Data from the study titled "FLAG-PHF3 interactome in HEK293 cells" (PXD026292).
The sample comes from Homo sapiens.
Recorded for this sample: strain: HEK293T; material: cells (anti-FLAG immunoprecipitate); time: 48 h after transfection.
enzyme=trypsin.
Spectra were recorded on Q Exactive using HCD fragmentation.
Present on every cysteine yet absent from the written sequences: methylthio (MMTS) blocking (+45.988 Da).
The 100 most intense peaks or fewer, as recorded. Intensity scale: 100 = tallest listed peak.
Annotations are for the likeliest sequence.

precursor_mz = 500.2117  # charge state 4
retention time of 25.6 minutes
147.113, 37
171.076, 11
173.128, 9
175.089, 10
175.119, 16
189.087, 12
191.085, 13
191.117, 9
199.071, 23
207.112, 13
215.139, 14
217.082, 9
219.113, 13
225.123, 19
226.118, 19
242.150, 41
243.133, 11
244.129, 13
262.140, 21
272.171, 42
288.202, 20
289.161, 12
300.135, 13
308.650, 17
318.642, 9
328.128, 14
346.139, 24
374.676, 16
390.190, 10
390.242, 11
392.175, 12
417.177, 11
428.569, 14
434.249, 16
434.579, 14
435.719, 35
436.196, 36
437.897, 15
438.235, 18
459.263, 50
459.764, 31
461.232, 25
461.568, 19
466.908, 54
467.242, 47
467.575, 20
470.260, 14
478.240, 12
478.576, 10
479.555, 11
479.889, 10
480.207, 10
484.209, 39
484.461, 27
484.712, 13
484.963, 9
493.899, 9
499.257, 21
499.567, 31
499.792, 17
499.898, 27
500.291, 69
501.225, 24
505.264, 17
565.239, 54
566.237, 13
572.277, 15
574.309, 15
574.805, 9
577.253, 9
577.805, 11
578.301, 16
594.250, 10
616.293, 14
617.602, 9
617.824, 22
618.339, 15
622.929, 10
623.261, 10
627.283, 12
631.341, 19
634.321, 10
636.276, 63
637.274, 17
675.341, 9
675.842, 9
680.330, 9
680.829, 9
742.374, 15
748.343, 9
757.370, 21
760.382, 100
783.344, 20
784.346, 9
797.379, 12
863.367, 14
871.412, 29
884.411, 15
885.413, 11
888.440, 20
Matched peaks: 147.113 y1; 175.089 a2; 244.129 y2-H2O; 262.140 y2; 308.650 y5-NH3++; 374.676 y6++; 484.209 precursor-CH4SO++++; 484.461 precursor-CH4SO++++ 13C; 484.712 precursor-CH4SO++++ 13C2; 484.963 precursor-CH4SO++++ 13C3; 505.264 y4; 616.293 y5-NH3; 622.929 y15+++; 623.261 y15+++ 13C; 748.343 y6; 863.367 y7
Plausible peptides:
#1 MADFHKEEM(ox)DDQDKDK 0.75
#2 M(ox)ADFHKEEMDDQDKDK 0.10
Source protein: Thyroid hormone receptor-associated protein 3 (THRAP3, Q9Y2W1)